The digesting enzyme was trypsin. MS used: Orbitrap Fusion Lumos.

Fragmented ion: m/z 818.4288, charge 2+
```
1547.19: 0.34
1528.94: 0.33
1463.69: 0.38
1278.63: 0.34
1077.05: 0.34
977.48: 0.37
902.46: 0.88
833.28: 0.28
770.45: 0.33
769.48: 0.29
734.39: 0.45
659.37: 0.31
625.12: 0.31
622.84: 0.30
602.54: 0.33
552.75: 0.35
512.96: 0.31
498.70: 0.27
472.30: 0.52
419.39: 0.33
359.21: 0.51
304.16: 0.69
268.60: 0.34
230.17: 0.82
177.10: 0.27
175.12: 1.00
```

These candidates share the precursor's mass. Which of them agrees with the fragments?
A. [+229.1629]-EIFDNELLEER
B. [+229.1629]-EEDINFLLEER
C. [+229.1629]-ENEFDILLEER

(A)
Series b and y, matched ions: 8 for A, 5 for B and 5 for C.

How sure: firm, 99%
Assigned peaks:
175.12: y1
230.17: whole tag
304.16: y2
359.21: b1
472.30: b2
659.37: y5
734.39: b4
902.46: y7
977.48: b6